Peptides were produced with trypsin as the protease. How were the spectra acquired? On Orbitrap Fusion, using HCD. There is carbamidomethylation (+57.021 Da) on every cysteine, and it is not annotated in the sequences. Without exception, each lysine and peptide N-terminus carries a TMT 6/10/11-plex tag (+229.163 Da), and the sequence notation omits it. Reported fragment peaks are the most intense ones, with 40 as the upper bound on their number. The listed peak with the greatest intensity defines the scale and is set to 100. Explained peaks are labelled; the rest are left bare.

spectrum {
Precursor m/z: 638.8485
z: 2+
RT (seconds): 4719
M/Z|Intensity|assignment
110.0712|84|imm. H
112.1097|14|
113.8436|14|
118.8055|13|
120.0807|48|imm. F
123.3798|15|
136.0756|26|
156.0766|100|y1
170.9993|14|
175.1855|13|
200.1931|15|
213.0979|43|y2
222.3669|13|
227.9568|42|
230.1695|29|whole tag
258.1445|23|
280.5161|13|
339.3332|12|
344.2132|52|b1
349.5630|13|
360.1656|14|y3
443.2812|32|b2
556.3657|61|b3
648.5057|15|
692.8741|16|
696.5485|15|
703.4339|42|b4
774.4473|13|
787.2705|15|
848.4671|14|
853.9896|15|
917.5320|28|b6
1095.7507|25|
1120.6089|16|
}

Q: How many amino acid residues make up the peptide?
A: A total of 9 residues.

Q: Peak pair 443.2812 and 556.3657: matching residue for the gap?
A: The separation is 113.0845, consistent with leucine or isoleucine (L/I) at residue mass 113.0841.

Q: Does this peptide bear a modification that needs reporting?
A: Nope.

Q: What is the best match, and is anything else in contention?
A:
1. NVIFVDFGH: 99%

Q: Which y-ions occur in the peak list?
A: y1, y2 and y3.

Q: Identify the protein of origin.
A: Hsc70Cb, isoform G (Hsp110, M9MSL3), residues 195 to 203.

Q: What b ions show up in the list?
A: b1, b2, b3, b4 and b6.